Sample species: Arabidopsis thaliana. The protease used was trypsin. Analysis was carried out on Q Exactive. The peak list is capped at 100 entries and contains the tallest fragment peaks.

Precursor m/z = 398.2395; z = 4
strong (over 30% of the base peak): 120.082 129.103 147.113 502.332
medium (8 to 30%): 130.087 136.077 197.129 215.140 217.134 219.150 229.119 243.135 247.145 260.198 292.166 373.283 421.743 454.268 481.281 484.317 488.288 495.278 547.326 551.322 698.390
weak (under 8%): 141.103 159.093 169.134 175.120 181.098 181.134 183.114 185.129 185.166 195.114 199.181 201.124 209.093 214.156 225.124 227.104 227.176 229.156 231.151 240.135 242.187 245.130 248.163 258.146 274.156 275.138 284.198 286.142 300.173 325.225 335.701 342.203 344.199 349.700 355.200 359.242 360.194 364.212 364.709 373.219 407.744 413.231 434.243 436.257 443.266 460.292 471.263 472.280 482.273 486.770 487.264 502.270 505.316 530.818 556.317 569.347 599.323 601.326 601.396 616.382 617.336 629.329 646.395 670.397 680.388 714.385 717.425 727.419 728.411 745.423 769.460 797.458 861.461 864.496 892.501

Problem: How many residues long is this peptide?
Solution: Number of residues: 13.

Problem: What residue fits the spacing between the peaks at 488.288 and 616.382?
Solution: Delta = 128.094; match: lysine (K) (residue mass 128.095).

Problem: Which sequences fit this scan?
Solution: KYPVKEPFVELLK
Estimated confidence: 99%

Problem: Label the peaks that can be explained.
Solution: {"imm F": 120.082, "y1-H2O": 129.103, "y1-NH3": 130.087, "imm Y": 136.077, "y1": 147.113, "internal PV-CO": 169.134, "b3 2+": 195.114, "internal PV": 197.129, "internal LL-CO": 199.181, "internal VE-CO": 201.124, "internal EP-H2O": 209.093, "internal EL-CO": 215.140, "internal PF-CO": 217.134, "internal FV-CO": 219.150, "internal EL-H2O": 225.124, "internal EP": 227.104, "internal LL": 227.176, "internal VE": 229.119, "internal KE-H2O": 240.135, "y2-H2O": 242.187, "internal EL": 243.135, "internal PF": 245.130, "internal FV": 247.145, "internal KE": 258.146, "y2": 260.198, "b2-H2O": 274.156, "b2-NH3": 275.138, "b2": 292.166, "internal PVK": 325.225, "internal VEL": 342.203, "internal PFV": 344.199, "internal KEP": 355.200, "internal YPV": 360.194, "b6-H2O 2+": 364.212, "b6-NH3 2+": 364.709, "b6 2+": 373.219, "y3": 373.283, "b7-NH3 2+": 413.231, "b7 2+": 421.743, "internal PVKE": 454.268, "a4": 460.292, "b4-NH3": 471.263, "y4-H2O": 484.317, "b8-NH3 2+": 486.770, "b4": 488.288, "b8 2+": 495.278, "internal KEPF": 502.270, "y4": 502.332, "internal PVKEP": 551.322, "y5": 601.396, "b5": 616.382, "internal PVKEPF": 698.390, "b6-H2O": 727.419, "b6-NH3": 728.411, "b6": 745.423}